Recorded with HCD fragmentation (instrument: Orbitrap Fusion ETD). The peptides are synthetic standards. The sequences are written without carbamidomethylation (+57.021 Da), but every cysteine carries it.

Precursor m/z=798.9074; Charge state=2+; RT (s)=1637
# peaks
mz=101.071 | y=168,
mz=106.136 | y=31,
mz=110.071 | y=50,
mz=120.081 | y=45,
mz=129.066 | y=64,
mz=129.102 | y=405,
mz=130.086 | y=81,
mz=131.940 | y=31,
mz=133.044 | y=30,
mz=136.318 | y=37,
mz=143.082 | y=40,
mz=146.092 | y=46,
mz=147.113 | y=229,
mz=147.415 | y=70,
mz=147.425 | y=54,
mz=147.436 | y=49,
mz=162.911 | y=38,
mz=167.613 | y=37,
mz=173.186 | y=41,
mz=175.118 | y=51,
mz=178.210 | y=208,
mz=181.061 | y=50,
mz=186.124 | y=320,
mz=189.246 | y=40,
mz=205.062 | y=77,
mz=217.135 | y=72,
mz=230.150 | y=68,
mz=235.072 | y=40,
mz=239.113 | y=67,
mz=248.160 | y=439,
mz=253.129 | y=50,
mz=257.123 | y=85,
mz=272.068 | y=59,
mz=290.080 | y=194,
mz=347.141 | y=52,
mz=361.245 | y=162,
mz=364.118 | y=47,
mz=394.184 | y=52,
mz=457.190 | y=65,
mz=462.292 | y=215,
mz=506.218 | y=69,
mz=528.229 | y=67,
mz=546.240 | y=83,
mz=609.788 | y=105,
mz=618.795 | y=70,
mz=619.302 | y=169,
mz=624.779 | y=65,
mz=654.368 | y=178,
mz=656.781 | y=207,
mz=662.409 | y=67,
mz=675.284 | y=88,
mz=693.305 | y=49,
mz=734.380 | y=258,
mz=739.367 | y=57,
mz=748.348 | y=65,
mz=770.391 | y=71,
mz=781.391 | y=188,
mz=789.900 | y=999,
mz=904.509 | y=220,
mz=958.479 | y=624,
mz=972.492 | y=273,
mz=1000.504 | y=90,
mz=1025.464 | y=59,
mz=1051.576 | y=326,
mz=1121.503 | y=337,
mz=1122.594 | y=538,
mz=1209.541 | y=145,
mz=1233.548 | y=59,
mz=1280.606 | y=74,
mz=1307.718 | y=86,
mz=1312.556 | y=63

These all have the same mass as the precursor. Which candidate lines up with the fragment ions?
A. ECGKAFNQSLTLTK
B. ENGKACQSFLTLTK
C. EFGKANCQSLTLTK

A, i.e. ECGKAFNQSLTLTK. b and y ions that find a matching peak: 14 for A, 6 for B and 7 for C.

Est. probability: 99%
Fragment annotation: {"147.113": "y1", "248.160": "y2", "361.245": "y3", "462.292": "y4", "662.409": "y6", "904.509": "y8", "1051.576": "y9", "1307.718": "y12", "654.368": "y12++", "734.380": "y13++", "290.080": "b2", "546.240": "b5", "693.305": "b6", "618.795": "b11++", "129.102": "y1-H2O", "130.086": "y1-NH3", "230.150": "y2-H2O", "272.068": "b2-H2O", "457.190": "b4-H2O", "528.229": "b5-H2O", "675.284": "b6-H2O", "609.788": "b11-H2O++", "789.900": "precursor-H2O++", "186.124": "internal-GK", "101.071": "Q immonium", "120.081": "F immonium", "133.044": "C(cam) immonium"}